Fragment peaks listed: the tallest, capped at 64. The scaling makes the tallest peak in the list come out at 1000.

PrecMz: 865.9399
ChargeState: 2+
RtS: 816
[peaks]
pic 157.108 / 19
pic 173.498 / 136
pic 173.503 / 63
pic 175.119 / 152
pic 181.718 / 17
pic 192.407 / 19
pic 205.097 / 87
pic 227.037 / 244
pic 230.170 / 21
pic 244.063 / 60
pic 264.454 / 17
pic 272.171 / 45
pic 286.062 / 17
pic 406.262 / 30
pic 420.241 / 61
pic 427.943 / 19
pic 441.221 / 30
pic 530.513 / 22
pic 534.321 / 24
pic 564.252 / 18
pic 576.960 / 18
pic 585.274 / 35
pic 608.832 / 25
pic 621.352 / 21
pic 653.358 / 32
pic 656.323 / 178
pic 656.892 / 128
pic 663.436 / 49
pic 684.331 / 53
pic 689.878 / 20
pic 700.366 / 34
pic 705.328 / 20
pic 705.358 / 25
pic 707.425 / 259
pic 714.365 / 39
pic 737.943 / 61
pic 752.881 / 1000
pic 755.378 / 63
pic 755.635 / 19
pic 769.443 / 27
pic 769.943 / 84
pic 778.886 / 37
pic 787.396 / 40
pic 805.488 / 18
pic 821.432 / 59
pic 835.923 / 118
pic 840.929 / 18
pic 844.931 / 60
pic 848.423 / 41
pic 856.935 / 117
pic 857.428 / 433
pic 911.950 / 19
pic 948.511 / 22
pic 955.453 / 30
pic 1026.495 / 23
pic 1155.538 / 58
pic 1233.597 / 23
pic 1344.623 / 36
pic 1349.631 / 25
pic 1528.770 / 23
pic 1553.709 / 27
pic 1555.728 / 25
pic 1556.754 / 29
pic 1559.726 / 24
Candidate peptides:
1) [+304.2071]-DREAAEGLGSHER 99%
Mods: a TMTpro tag on the N-terminus
Molecular formula: C64[13C]7H116N22[15N]2O26
Monoisotopic mass: 1729.8668 Da
Share of listed intensity explained: 29%
Marked peaks:
y(1)-H2O	157.108
y(1)	175.119
b(1)	420.241
y(3)	441.221
y(5)	585.274
y(12)²⁺	656.323
b(11)-H2O²⁺	705.358
b(11)²⁺	714.365
y(7)	755.378
b(12)²⁺	778.886
prec-H2O²⁺	856.935
prec-NH3²⁺	857.428
y(9)	955.453
y(10)	1026.495
y(11)	1155.538
a(12)	1528.770
b(12)	1556.754

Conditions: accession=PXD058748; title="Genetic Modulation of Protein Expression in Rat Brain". The sample material stems from Rattus norvegicus. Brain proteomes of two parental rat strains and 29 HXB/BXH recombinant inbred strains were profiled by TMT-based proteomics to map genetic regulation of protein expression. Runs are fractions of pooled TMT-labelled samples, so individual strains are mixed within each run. Sample details: material: whole brain. Digest: trypsin. Spectra were recorded on Orbitrap Fusion using HCD fragmentation.